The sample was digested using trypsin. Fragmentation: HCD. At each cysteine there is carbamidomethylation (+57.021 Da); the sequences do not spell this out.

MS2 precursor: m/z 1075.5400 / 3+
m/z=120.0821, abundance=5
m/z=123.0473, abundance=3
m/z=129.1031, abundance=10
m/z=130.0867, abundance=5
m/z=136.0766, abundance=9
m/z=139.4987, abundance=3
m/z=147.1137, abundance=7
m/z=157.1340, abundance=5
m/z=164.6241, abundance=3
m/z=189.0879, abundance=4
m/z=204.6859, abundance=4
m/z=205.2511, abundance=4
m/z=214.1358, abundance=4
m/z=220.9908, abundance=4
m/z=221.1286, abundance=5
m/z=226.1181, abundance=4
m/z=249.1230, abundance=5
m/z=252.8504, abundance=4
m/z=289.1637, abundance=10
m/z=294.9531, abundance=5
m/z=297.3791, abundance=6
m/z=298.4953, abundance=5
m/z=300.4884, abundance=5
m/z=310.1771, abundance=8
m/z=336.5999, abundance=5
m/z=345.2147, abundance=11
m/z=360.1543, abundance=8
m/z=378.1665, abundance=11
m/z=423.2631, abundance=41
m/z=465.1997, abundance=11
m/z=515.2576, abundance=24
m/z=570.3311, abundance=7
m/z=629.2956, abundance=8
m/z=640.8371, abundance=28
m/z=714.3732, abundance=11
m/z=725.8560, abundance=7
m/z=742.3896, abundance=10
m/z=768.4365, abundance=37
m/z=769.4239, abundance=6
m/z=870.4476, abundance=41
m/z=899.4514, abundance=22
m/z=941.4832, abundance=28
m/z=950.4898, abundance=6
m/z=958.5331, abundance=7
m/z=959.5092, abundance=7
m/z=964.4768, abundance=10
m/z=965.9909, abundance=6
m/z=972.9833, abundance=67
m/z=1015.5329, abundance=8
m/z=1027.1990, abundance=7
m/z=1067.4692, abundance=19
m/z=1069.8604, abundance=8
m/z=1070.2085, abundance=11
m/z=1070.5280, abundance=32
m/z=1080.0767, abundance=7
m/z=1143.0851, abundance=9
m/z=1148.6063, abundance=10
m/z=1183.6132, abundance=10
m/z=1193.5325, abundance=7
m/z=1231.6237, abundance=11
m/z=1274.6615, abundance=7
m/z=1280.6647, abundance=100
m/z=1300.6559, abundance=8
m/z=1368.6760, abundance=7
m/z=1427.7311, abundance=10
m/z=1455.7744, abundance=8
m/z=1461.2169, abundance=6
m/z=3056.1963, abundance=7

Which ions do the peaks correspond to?
289.1637 y2 +NR, 515.2576 y4 +PE, 629.2956 y5 +N, 742.3896 y6 +I, 870.4476 y8 +GA, 941.4832 y9 +A, 1070.5280 y10 +E, 1183.6132 y11 +I, 1280.6647 y12 +P, 640.8371 y12^2, 1427.7311 y13 +F, 714.3732 y13^2, 1015.5329 y18^2, 249.1230 b2 +FT, 378.1665 b3 +E, 899.4514 b14^2, 972.9833 b15^2 +F, 360.1543 b3-H2O, 964.4768 b15-NH3^2, 221.1286 a2, 1069.8604 p-NH3^3, 120.0821 imm(F), 136.0766 imm(Y)

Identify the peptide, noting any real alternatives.
  FTEIYEFHKTLKEMFPIEAGAINPENR (confident, 99%)

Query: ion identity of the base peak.
The ion y12 accounts for m/z 1280.6647: the last 12 residues (PIEAGAINPENR), charge 1+.

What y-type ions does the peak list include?
y2, y4, y5, y6, y8, y9, y10, y11, y12, y13 and y18.

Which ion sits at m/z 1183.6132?
The m/z 1183.6132 peak is y11, meaning the last 11 residues (IEAGAINPENR), charge 1+.

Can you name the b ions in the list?
b2, b3, b14 and b15.